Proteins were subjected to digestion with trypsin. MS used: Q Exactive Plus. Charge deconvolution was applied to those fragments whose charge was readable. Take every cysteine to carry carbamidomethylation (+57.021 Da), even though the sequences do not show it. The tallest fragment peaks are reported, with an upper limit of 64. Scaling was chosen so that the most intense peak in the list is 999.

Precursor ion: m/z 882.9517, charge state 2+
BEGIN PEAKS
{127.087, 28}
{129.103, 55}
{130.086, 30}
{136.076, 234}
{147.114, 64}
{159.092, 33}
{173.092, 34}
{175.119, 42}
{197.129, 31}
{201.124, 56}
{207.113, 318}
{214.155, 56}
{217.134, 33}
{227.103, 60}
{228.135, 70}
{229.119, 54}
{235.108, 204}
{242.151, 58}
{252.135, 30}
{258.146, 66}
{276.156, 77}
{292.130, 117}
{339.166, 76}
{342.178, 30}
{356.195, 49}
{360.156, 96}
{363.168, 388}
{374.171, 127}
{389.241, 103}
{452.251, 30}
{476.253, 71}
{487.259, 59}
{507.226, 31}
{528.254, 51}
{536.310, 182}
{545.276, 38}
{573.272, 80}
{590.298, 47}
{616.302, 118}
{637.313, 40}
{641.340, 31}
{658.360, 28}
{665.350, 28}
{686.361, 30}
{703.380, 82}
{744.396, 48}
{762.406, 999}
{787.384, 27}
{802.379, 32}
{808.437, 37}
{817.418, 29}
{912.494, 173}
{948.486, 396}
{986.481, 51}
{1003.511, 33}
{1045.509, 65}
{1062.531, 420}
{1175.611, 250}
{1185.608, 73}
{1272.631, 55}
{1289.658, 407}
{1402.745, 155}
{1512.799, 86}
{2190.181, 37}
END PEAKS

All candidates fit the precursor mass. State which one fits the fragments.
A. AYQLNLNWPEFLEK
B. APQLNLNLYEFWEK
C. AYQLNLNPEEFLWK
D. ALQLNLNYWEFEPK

Answer: A, AYQLNLNWPEFLEK. Totals of matched b and y ions: 18 for A, 2 for B, 12 for C and 1 for D.

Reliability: 0.99
Matched peaks: 762.41 y6; 1062.53 y8; 1289.66 y10; 948.49 y7; 363.17 b3; 207.11 a2; 1175.61 y9; 136.08 imm. Y; 235.11 b2; 536.31 y4; 1402.75 y11; 374.17 int PEF; 616.30 int PEFLE; 292.13 int YQ; 389.24 y3; 1512.80 y12-18; 703.38 b6; 573.27 b5-17; 276.16 y2; 476.25 b4; 228.14 int LN; 258.15 y2-18; 1045.51 y8-17; 147.11 y1; 227.10 int PE; 487.26 int PEFL; 242.15 int QL; 214.16 int QL-28; 1272.63 y10-17; 129.10 y1-18; 986.48 b8-17; 528.25 int NLNW; 356.20 int QLN; 744.40 y6-18; 590.30 b5; 159.09 imm. W; 1003.51 b8; 342.18 int NLN; 130.09 y1-17; 817.42 b7; 665.35 y5